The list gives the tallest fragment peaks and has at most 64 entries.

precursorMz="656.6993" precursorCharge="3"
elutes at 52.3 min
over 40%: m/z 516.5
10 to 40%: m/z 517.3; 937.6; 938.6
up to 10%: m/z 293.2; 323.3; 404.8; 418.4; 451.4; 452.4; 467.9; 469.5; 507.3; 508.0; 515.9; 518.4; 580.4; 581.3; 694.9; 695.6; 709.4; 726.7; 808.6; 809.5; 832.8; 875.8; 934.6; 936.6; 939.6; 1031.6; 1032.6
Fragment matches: 516.5 = y6^2+, 937.6 = b5, 938.6 = b5 isotope, 1031.6 = y6, 580.4 = y2, 451.4 = y1, 709.4 = y3, 1032.6 = y6 isotope, 418.4 = b1, 808.6 = b4, 934.6 = y5, 809.5 = b4 isotope
First choice: [iTRAQ8plex]-LVQYEPPQEEK[iTRAQ8plex] (near certain)
Monoisotopic mass: 1967.0825 Da
Mass error: -3.3 ppm
Share of listed intensity explained: 80%
Bonds covered: 7 of 10
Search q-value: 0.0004
Neutral mass: 1967.076 Da
Residues the ladder does not order: V2-Y4, P7-Q8

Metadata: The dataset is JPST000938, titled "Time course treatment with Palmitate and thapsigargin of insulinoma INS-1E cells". The specimen is from Rattus rattus. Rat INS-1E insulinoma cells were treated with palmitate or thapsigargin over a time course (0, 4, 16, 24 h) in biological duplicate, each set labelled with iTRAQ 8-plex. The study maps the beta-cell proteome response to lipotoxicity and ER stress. Experimental condition: material: INS-1E insulinoma cells; strain: INS-1E. Peptides were produced with trypsin as the protease. Precursors were fragmented using CID; instrument: LTQ Orbitrap Velos. Fragments were measured at unit resolution, so match them within 0.5 m/z.